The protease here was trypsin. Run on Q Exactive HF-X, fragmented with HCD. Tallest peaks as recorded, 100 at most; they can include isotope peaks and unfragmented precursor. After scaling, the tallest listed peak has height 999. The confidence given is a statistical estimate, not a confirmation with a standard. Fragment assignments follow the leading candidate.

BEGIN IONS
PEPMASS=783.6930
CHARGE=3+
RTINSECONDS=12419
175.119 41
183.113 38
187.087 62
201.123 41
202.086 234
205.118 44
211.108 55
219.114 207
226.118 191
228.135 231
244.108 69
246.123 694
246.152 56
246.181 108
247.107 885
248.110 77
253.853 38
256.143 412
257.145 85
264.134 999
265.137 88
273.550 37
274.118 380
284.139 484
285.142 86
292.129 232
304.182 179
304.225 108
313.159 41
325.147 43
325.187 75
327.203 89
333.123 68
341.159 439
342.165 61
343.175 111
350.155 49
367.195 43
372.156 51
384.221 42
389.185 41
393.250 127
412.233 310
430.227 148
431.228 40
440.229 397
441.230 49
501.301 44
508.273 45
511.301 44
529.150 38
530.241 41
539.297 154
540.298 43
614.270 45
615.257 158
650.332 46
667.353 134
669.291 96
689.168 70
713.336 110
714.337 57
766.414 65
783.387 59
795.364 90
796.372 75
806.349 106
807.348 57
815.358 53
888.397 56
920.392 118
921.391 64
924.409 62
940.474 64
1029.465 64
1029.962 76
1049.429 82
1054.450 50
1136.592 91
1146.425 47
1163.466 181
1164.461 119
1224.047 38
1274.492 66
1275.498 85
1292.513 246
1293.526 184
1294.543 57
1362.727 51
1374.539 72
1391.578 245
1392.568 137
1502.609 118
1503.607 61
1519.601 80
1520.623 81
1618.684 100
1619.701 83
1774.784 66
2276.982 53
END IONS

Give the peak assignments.
246.18 [y2]; 393.25 [y3]; 508.27 [y4]; 669.29 [y5]; 806.35 [y6]; 920.39 [y7]; 1049.43 [y8]; 1163.47 [y9]; 1292.51 [y10]; 1391.58 [y11]; 1618.68 [y13]; 1774.78 [y15]; 1029.47 [y17++]; 292.13 [b2]; 389.19 [b3]; 246.12 [y4-NH3++]; 1146.43 [y9-NH3]; 1274.49 [y10-H2O]; 1275.50 [y10-NH3]; 1374.54 [y11-NH3]; 1502.61 [y12-NH3]; 274.12 [b2-H2O]; 372.16 [b3-NH3]; 614.27 [b5-H2O]; 615.26 [b5-NH3]; 713.34 [b6-H2O]; 940.47 [b8-H2O]; 264.13 [a2]; 327.20 [int VVQ]; 341.16 [int PWG]; 343.18 [int WGV]; 384.22 [int GVVQ]; 440.23 [int PWGV]; 539.30 [int PWGVV]; 667.35 [int PWGVVQ]; 265.14 [a2 isotope]; 342.17 [int PWG isotope]; 441.23 [int PWGV isotope]; 540.30 [int PWGVV isotope]; 714.34 [b6-H2O isotope]; 807.35 [y6 isotope]; 921.39 [y7 isotope]; 1029.96 [y17++ isotope]; 1164.46 [y9 isotope]; 1293.53 [y10 isotope]; 1503.61 [y12-NH3 isotope]; 1619.70 [y13 isotope]

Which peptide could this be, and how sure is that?
QYPWGVVQVENENHC(cm)DFVK (0.99)